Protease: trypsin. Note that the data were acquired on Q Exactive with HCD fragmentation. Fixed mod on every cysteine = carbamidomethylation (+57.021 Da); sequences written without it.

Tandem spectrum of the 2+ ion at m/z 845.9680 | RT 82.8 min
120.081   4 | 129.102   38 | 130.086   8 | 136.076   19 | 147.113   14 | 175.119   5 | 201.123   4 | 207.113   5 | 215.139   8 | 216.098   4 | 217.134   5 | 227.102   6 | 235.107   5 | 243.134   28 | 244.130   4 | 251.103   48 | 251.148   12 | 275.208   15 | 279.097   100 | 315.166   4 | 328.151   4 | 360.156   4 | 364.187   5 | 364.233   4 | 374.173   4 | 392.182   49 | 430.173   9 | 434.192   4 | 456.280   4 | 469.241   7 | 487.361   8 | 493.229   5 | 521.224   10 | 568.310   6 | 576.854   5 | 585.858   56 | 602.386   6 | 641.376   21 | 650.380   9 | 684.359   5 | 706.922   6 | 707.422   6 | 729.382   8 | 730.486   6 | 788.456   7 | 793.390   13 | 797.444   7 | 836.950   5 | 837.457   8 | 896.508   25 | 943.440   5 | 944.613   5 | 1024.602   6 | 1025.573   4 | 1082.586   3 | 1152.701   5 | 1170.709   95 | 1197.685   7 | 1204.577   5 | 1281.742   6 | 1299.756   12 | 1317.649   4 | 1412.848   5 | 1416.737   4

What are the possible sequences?
1) DYLEPETIKDLVKK: 0.99

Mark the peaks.
mz,ion
279.097,b2
1170.709,y10
585.858,y10++
392.182,b3
251.103,a2
129.102,y1-H2O
243.134,internal LE
641.376,y11-H2O++
136.076,immonium Y
275.208,y2
147.113,y1
1299.756,y11
521.224,b4
650.380,y11++
837.457,prec-NH3++
215.139,internal TI
487.361,y4
130.086,y1-NH3
788.456,y13++
730.486,y6
602.386,y5
707.422,y12++ M+1
706.922,y12++
227.102,internal EP
1281.742,y11-H2O
1204.577,b10
944.613,y8
493.229,a4
576.854,y10-H2O++
684.359,internal PETIKD
1412.848,y12
364.187,a3
1152.701,y10-H2O
943.440,b8-H2O
328.151,internal PET
1416.737,b12
244.130,internal KD
1317.649,b11
374.173,b3-H2O
456.280,internal KDLV

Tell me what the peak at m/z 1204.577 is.
Assignment for m/z 1204.577: b10, i.e. the first 10 residues (DYLEPETIKD), charge 1+.

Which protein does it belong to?
Histidine kinase/HSP90-like ATPase domain-containing protein (NEMVEDRAFT_v1g181671, A7RT97), residues 259 to 272.

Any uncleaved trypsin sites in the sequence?
2 found, after K9 and K13.

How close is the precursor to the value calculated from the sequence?
The error is +1.5 ppm, given a calculated m/z of 845.9667.